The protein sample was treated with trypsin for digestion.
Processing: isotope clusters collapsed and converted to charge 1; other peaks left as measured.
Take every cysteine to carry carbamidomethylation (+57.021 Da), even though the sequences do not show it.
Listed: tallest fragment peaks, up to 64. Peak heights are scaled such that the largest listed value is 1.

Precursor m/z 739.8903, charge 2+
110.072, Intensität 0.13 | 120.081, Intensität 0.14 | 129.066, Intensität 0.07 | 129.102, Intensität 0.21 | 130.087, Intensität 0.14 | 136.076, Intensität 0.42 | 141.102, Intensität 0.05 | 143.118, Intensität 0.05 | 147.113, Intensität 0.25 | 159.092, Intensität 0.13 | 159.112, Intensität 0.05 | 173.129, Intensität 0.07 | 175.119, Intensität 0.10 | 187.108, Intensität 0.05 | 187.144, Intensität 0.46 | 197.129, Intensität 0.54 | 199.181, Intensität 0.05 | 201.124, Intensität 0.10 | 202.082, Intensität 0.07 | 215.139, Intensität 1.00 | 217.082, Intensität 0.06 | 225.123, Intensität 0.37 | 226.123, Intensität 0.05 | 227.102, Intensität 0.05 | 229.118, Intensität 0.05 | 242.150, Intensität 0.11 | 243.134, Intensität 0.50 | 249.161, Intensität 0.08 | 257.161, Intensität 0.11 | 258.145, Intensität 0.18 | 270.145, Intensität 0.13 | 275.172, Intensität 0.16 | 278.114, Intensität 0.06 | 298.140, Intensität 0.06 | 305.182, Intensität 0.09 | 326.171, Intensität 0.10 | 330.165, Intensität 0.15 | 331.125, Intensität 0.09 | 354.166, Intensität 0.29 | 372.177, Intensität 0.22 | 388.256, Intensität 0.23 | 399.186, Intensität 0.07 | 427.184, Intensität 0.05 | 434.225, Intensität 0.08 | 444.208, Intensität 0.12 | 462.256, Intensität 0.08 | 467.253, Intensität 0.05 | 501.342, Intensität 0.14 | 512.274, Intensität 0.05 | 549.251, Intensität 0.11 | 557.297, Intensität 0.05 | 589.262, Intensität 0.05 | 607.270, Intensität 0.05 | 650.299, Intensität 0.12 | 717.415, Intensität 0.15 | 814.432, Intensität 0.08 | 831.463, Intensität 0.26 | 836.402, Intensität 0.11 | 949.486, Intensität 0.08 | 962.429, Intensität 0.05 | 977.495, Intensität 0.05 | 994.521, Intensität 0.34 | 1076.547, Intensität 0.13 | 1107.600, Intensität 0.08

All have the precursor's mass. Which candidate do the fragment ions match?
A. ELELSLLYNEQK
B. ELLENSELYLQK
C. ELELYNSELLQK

ELELYNSELLQK, labeled C.

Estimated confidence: 0.99
Ions assigned: y1-18 129.102, y1-17 130.087, immonium Y 136.076, y1 147.113, internal NS 202.082, a2 215.139, internal SE 217.082, b2-18 225.123, internal LQ 242.150, b2 243.134, y2-18 257.161, y2-17 258.145, y2 275.172, internal YN 278.114, internal SEL 330.165, internal NSE 331.125, b3-18 354.166, b3 372.177, y3 388.256, internal NSEL 444.208, b4-18 467.253, y4 501.342, y6 717.415, y7-17 814.432, y7 831.463, y8-17 977.495, y8 994.521, y9 1107.600